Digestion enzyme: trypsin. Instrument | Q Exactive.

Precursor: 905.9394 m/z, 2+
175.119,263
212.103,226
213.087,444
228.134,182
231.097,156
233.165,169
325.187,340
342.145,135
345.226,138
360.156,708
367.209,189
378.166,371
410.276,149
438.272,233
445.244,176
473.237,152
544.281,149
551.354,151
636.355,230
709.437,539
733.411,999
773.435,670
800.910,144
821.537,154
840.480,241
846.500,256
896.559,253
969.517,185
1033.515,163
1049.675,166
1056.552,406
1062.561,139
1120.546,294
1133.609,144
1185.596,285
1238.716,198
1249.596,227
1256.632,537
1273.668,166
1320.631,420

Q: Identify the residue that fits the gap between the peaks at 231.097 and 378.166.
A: The observed gap, 147.069, agrees with the residue mass of phenylalanine (F), 147.068.

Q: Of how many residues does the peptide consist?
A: Residue count: 16.

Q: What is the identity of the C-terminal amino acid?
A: Arginine, R.

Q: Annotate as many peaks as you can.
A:
y1 +R: 175.119
y3 +GL: 345.226
y7: 773.435
y9 +EM: 1033.515
y10 +S: 1120.546
y11 +E: 1249.596
y12 +A: 1320.631
b2 +ET: 231.097
b3 +F: 378.166
y7-64: 709.437
y8-64: 840.480
y9-64: 969.517
y10-64: 1056.552
y11-64: 1185.596
y12-64: 1256.632
b2-18: 213.087
b3-18: 360.156
b4-18: 473.237
b5-18: 544.281

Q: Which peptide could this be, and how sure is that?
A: {"ETFIAESEMPALM(ox)GLR": "very high, 99%"}